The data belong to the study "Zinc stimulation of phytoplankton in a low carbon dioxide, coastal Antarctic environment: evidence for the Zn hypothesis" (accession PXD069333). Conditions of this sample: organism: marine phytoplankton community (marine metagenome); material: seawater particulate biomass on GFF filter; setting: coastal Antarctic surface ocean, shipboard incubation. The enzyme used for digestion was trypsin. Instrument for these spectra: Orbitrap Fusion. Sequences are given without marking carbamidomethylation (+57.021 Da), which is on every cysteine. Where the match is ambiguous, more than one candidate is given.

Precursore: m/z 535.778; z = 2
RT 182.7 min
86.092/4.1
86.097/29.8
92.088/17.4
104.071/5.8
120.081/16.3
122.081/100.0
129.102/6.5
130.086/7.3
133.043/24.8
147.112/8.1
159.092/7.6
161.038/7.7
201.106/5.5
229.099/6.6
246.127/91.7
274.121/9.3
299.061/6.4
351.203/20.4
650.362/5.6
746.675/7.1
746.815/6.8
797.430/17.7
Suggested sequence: CIFLWGFK
How sure: very strong, 99%
Modifications: only the fixed ones
Chemical formula: C54H75N11O10S
Explained intensity: 59%
Bonds covered: 4 of 7
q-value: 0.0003
Observed mass: 1069.541 Da
Ions assigned: {"Imm-L/I": 86.097, "Imm-F": 120.081, "y1-H2O": 129.102, "y1-NH3": 130.086, "a1": 133.043, "y1": 147.112, "Imm-W": 159.092, "a2": 246.127, "b2": 274.121, "y3": 351.203, "y5": 650.362, "y6": 797.430}